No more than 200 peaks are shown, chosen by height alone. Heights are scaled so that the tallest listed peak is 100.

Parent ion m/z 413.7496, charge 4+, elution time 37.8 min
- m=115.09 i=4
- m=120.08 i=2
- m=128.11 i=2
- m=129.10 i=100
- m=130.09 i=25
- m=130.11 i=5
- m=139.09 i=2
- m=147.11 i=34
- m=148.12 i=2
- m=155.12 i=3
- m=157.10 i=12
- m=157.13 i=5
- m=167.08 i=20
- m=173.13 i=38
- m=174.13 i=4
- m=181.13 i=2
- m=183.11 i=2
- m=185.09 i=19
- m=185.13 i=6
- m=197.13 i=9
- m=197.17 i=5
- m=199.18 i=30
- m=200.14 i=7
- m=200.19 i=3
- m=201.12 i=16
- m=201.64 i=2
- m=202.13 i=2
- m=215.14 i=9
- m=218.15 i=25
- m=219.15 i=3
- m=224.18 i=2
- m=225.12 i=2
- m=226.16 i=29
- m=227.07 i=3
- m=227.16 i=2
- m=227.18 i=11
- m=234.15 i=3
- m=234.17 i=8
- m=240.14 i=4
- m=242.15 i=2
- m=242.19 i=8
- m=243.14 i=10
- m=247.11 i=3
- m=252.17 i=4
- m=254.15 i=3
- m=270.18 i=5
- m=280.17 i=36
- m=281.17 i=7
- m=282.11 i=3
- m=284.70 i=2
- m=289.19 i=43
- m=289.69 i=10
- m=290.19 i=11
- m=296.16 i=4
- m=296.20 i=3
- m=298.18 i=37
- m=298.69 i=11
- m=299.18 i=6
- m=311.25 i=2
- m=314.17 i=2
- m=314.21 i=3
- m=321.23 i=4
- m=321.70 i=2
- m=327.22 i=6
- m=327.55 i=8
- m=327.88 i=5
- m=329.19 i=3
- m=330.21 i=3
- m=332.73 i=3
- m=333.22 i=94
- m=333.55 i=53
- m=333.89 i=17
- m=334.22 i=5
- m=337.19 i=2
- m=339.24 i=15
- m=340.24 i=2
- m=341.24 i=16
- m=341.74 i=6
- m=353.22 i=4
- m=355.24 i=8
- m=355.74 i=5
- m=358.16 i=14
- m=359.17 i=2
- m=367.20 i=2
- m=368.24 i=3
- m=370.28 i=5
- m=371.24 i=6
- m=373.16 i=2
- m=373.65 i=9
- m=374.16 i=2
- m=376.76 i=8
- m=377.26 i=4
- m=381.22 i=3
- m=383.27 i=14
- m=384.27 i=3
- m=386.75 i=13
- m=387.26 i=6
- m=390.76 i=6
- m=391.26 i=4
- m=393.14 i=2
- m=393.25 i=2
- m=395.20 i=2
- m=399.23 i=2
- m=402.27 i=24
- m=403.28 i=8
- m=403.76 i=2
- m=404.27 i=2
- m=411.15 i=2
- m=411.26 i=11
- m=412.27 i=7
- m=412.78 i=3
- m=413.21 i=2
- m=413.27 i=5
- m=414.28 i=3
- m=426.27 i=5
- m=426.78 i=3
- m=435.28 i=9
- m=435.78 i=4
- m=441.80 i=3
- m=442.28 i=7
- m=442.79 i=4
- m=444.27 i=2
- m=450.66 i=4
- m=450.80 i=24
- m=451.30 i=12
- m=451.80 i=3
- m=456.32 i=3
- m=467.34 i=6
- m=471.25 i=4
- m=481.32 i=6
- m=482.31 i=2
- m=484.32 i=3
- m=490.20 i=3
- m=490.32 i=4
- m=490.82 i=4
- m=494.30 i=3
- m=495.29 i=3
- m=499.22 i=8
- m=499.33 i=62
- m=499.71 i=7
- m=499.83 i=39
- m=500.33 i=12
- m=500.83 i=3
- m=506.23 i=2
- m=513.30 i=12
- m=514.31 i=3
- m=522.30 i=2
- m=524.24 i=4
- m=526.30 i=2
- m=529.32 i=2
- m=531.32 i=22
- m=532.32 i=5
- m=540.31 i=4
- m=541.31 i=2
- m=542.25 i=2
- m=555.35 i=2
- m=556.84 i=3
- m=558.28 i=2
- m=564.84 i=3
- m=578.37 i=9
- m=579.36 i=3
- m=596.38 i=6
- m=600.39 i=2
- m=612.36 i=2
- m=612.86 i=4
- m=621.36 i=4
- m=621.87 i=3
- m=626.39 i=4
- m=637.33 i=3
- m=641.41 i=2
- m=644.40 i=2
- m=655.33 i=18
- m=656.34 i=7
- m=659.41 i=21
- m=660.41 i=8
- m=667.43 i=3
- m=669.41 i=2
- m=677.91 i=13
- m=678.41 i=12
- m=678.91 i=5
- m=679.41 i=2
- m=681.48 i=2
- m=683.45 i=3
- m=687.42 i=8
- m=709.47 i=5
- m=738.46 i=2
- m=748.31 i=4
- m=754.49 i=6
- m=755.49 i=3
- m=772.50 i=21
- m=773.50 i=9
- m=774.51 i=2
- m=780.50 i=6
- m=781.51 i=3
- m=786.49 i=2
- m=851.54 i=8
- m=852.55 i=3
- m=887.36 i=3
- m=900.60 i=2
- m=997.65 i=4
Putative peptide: PSLLEDPKIKEIAAK
P(correct): 99%
Elemental formula: C75H130N18O23 | Monoisotopic mass: 1650.9556 Da | Mass error: +8.3 ppm | Explained intensity: 74% | Observed mass: 1650.969 Da
Fragment annotation: 129.10 is y1-H2O | 130.09 is y1-NH3 | 130.11 is y1-H2O M+1 | 147.11 is y1 | 148.12 is y1 M+1 | 157.10 is a2 | 157.13 is internal-IA-CO | 167.08 is b2-H2O | 185.09 is b2 | 185.13 is internal-IA | 199.18 is internal-LL-CO | 200.14 is y2-H2O | 200.19 is internal-LL-CO M+1 | 201.12 is y2-NH3 | 201.64 is y4(2+) | 202.13 is y2-NH3 M+1 | 215.14 is internal-LE-CO | 218.15 is y2 | 219.15 is y2 M+1 | 225.12 is internal-LE-H2O | 226.16 is internal-PK | 227.16 is internal-PK M+1 | 227.18 is internal-LL | 242.19 is internal-KI | 243.14 is internal-LE | 270.18 is a3 | 280.17 is b3-H2O | 281.17 is b3-H2O M+1 | 289.19 is y3 | 290.19 is y3 M+1 | 296.16 is internal-EIA-H2O | 296.20 is internal-SLL-H2O | 298.18 is b3 | 299.18 is b3 M+1 | 314.17 is internal-EIA | 314.21 is internal-SLL | 321.70 is y6-NH3(2+) | 330.21 is y6(2+) | 333.22 is y9(3+) | 333.55 is y9(3+) M+1 | 333.89 is y9(3+) M+2 | 334.22 is y9(3+) M+3 | 339.24 is internal-PKI | 340.24 is internal-PKI M+1 | 358.16 is internal-LED | 359.17 is internal-LED M+1 | 370.28 is internal-KIK | 383.27 is a4 | 384.27 is a4 M+1 | 386.75 is y7(2+) | 387.26 is y7(2+) M+1 | 393.25 is b4-H2O | 402.27 is y4 | 403.28 is y4 M+1 | 411.26 is b4 | 441.80 is y8-H2O(2+) | 442.28 is y8-NH3(2+) | 442.79 is y8-NH3(2+) M+1 | 450.80 is y8(2+) | 451.30 is y8(2+) M+1 | 451.80 is y8(2+) M+2 | 467.34 is internal-PKIK | 471.25 is internal-LLED | 484.32 is internal-IKEI | 490.32 is y9-H2O(2+) | 490.82 is y9-H2O(2+) M+1 | 499.33 is y9(2+) | 499.83 is y9(2+) M+1 | 500.33 is y9(2+) M+2 | 500.83 is y9(2+) M+3 | 513.30 is y5-H2O | 514.31 is y5-H2O M+1 | 522.30 is b5-H2O | 531.32 is y5 | 532.32 is y5 M+1 | 540.31 is b5 | 556.84 is y10(2+) | 596.38 is internal-PKIKE | 612.36 is y11-H2O(2+) | 621.36 is y11(2+) | 621.87 is y11(2+) M+1 | 637.33 is b6-H2O | 641.41 is y6-H2O | 655.33 is b6 | 656.34 is b6 M+1 | 659.41 is y6 | 660.41 is y6 M+1 | 677.91 is y12(2+) | 678.41 is y12(2+) M+1 | 678.91 is y12(2+) M+2 | 679.41 is y12(2+) M+3 | 709.47 is internal-PKIKEI | 754.49 is y7-H2O | 755.49 is y7-H2O M+1 | 772.50 is y7 | 773.50 is y7 M+1 | 774.51 is y7 M+2 | 900.60 is y8 | 997.65 is y9

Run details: Species: Homo sapiens. Fragmentation was done with HCD.